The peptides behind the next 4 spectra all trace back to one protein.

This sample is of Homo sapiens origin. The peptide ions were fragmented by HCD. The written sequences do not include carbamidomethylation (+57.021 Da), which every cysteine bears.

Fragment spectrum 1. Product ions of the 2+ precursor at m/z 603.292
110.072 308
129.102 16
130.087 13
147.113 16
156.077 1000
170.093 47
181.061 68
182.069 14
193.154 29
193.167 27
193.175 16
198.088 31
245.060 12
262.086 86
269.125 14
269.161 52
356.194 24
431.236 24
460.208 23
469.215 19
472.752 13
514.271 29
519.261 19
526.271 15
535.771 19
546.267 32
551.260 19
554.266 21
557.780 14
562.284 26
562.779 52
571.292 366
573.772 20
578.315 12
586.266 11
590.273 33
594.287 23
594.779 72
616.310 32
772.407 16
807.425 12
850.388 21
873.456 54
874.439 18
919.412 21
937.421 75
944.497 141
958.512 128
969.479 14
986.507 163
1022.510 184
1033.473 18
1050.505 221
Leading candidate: NM[Oxidation]ATRPYSIH
Match probability: 99%
Close rivals: none in contention
Fragment assignments:
156.077	y1
571.292	prec-CH4SO^2+
110.072	H immonium
1050.505	b9
1022.510	a9
986.507	b9-CH4SO
944.497	y8
262.086	b2
937.421	b8
594.779	prec-NH3^2+
873.456	y7
269.161	y2
590.273	b5
616.310	y5
546.267	y9^2+
198.088	b2-CH4SO
514.271	y9-CH4SO^2+
356.194	y3
594.287	prec-H2O^2+
460.208	b8-H2O^2+
850.388	b7
919.412	b8-H2O
519.261	y4
469.215	b8^2+
1033.473	b9-NH3
772.407	y6
526.271	b5-CH4SO
269.125	b3-CH4SO
472.752	y8^2+
245.060	b2-NH3

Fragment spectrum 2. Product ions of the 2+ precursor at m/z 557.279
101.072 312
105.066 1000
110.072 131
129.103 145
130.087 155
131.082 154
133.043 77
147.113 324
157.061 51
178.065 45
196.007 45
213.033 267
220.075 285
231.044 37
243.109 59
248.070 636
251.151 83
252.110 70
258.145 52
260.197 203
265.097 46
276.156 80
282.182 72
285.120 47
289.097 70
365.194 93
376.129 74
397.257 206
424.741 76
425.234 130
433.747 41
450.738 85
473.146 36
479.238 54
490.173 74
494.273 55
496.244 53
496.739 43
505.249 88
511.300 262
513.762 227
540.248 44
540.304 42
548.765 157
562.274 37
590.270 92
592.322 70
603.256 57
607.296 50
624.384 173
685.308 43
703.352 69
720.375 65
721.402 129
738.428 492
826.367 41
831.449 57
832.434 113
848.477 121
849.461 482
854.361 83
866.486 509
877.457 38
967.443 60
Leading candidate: SCQNLNHLK
Match probability: 99%
Close rivals: none in contention
Fragment assignments:
248.070	b2
866.486	y7
738.428	y6
849.461	y7-NH3
147.113	y1
101.072	Q immonium
220.075	a2
511.300	y4
513.762	y8^2+
397.257	y3
260.197	y2
624.384	y5
548.765	prec-NH3^2+
130.087	y1-NH3
129.103	y1-H2O
110.072	H immonium
425.234	y7-NH3^2+
721.402	y6-NH3
365.194	LNH internal
505.249	y8-NH3^2+
854.361	b7
251.151	HL internal
133.043	C(cam) immonium
376.129	b3
490.173	b4
252.110	NH internal
289.097	CQ internal
967.443	b8
243.109	QN internal
603.256	b5
494.273	y4-NH3
479.238	NLNH internal
433.747	y7^2+
826.367	a7
473.146	b4-NH3

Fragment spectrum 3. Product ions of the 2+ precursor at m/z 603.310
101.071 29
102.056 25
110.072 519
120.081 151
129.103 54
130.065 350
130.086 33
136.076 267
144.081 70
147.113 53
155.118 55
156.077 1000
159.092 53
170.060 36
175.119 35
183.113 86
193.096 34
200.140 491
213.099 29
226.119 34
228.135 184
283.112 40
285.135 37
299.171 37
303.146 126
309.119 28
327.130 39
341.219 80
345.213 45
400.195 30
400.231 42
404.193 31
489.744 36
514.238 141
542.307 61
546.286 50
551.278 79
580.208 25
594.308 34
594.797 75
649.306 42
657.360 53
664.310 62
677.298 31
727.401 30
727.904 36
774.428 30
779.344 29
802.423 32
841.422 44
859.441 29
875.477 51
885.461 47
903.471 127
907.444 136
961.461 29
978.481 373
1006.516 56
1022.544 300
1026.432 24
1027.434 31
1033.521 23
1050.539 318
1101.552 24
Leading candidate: NLASRPYTFH
Match probability: 99%
Close rivals: none in contention
Fragment assignments:
156.077	y1
110.072	H immonium
200.140	a2
978.481	y8
1050.539	b9
1022.544	a9
136.076	Y immonium
228.135	b2
120.081	F immonium
907.444	y7
903.471	b8
303.146	y2
594.797	prec-NH3^2+
664.310	y5
542.307	b5
875.477	a8
546.286	y9^2+
885.461	b8-H2O
299.171	b3
285.135	y2-H2O
489.744	y8^2+
594.308	prec-H2O^2+
802.423	b7
404.193	y3
774.428	a7
961.461	y8-NH3
1033.521	b9-NH3

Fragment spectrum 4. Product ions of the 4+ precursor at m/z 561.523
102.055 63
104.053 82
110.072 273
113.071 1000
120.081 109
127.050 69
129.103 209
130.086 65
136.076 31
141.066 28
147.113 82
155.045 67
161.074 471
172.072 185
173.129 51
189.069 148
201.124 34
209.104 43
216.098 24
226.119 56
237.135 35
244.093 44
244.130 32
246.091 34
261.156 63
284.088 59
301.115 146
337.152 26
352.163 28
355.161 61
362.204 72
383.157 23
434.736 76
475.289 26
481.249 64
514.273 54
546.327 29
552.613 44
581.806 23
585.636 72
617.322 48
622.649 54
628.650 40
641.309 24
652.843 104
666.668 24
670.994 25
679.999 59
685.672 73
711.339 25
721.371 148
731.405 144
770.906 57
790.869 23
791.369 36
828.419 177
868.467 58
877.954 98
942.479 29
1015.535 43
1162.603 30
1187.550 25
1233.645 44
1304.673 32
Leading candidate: GMGNEVDVHAAFFHGQALTNK
Match probability: 99%
Close rivals: none in contention
Fragment assignments:
161.074	a2
110.072	H immonium
129.103	y1-H2O
172.072	GN internal
828.419	y15^2+
189.069	b2
721.371	y13^2+
301.115	GNE internal
731.405	y7
120.081	F immonium
652.843	y12^2+
877.954	y16^2+
104.053	M immonium
147.113	y1
434.736	y8^2+
685.672	y19^3+
362.204	y3
585.636	y16^3+
130.086	y1-NH3
481.249	y13^3+
261.156	y2
102.055	E immonium
868.467	y8
770.906	y14^2+
514.273	y14^3+
617.322	y11^2+
1233.645	y11
552.613	y15^3+
244.093	NE internal
209.104	HA internal
1015.535	y9
628.650	y17^3+
237.135	VH internal
246.091	b3
1304.673	y12
244.130	y2-NH3
1162.603	y10
942.479	y17^2+
546.327	y5
352.163	DVH internal
475.289	y4
666.668	y18^3+
216.098	TN internal
581.806	y10^2+

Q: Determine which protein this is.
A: Ceruloplasmin (CP, P00450).

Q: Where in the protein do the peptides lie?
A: NLASRPYTFH (111-120), GMGNEVDVHAAFFHGQALTNK (287-307), SCQNLNHLK (337-345), NMATRPYSIH (826-835).

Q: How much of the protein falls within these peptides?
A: The coverage comes to 50 of 1065 residues, or 5%.